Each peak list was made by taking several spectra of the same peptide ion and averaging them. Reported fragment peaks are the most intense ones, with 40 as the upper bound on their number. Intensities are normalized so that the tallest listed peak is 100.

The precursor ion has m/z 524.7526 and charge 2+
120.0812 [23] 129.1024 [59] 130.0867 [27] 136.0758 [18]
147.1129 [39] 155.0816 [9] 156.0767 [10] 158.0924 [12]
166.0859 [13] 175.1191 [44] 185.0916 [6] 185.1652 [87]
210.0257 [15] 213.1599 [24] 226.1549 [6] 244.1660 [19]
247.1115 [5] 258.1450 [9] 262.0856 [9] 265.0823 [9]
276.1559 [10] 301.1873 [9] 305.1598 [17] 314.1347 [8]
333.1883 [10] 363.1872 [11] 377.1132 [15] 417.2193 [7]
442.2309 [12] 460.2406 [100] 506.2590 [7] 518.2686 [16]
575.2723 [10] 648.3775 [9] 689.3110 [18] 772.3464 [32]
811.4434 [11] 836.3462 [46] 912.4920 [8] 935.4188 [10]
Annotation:
| m/z | ion |
|---|---|
| 147.1129 | y1 +K |
| 276.1559 | y2 +E |
| 363.1872 | y3 +S |
| 460.2406 | y4 +P |
| 575.2723 | y5 +D |
| 689.3110 | y6 +N |
| 836.3462 | y7 +M[Oxidation] |
| 935.4188 | y8 +V |
| 213.1599 | b2 +LV |
| 129.1024 | y1-H2O |
| 130.0867 | y1-NH3 |
| 258.1450 | y2-H2O |
| 442.2309 | y4-H2O |
| 772.3464 | y7-CH4SO |
| 185.1652 | a2 |
| 185.0916 | int PS |
| 247.1115 | int VM[Oxidation] |
| 262.0856 | int M[Oxidation]N |
| 314.1347 | int PSE |
| 377.1132 | int M[Oxidation]ND |
Match: LVM[Oxidation]NDPSEK - 99%
Elemental formula: C43H73N11O17S
Species: Escherichia coli

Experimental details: Species: Escherichia coli. Note that fragmentation was by HCD.